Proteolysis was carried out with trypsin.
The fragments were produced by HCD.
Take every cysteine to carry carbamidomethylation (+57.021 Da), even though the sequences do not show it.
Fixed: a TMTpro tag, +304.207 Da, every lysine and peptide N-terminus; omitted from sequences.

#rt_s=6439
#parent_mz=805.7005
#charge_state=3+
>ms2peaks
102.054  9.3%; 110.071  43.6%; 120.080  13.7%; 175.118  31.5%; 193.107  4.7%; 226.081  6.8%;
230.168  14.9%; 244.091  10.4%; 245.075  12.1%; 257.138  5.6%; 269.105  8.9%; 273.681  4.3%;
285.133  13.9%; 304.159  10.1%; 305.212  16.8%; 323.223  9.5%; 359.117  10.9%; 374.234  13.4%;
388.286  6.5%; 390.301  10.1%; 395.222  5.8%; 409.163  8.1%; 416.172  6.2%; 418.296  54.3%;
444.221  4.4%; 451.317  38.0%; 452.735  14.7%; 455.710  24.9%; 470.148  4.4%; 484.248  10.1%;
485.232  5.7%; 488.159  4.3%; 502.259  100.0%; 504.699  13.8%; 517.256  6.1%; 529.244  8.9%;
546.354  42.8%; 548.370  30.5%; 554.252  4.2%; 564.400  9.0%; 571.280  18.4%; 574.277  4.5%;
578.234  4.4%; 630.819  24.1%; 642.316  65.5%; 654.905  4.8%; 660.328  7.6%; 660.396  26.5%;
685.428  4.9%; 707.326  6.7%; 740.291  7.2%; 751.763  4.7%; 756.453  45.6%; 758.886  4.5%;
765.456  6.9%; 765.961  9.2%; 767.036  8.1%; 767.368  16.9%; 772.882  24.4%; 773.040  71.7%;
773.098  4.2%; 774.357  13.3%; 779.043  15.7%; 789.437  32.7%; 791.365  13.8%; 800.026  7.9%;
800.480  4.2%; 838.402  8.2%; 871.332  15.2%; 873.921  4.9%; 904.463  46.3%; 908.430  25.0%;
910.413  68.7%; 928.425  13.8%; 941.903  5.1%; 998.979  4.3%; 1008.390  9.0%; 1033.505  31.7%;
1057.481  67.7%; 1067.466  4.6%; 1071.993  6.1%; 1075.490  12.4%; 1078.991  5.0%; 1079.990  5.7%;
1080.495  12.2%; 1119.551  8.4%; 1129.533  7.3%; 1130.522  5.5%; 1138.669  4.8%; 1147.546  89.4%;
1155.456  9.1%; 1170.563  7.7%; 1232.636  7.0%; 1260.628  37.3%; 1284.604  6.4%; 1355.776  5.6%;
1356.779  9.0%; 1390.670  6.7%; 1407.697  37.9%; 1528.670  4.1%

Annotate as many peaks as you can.
y1 175.118
y2 304.159
y4 502.259
y6 740.291
y7 871.332
y8 1008.390
y8++ 504.699
y9 1155.456
y9++ 578.234
b1 418.296
b2 546.354
b3 660.396
b4 789.437
b5 904.463
b6 1033.505
b7 1147.546
b8 1260.628
b9 1407.697
b10++ 772.882
b11++ 838.402
b12++ 873.921
y4-H2O 484.248
y4-NH3 485.232
y5-H3PO4 571.280
y6-H3PO4 642.316
y8-H3PO4 910.413
y8-H3PO4++ 455.710
y9-H3PO4 1057.481
y9-H3PO4++ 529.244
y10-H3PO4 1170.563
y11-H3PO4 1284.604
y12-H3PO4++ 707.326
y13-H3PO4 1528.670
b7-H2O 1129.533
b7-NH3 1130.522
b9-NH3 1390.670
b13-H3PO4++ 908.430
b16-H3PO4++ 1071.993
a1 390.301
a7 1119.551
a8 1232.636
parent-H3PO4+++ 773.040
parent-NH3+++ 800.026
internal NE-H2O 226.081
internal NE 244.091
internal ED 245.075
internal FH-CO 257.138
internal HM 269.105
internal FH 285.133
internal NED 359.117
internal FHM 416.172
internal NEDE 488.159
E immonium 102.054
H immonium 110.071
F immonium 120.080
cleaved tag 305.212

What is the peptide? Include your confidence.
LQNEDENIFHMAS[Phospho]PTER, 0.99

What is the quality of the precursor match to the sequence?
The m/z calculates to 805.7039, so the error is -4.2 ppm.

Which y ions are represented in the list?
y1, y2, y4, y6, y7, y8 and y9.

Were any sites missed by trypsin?
There are none.

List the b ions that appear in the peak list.
b1, b2, b3, b4, b5, b6, b7, b8, b9, b10, b11 and b12.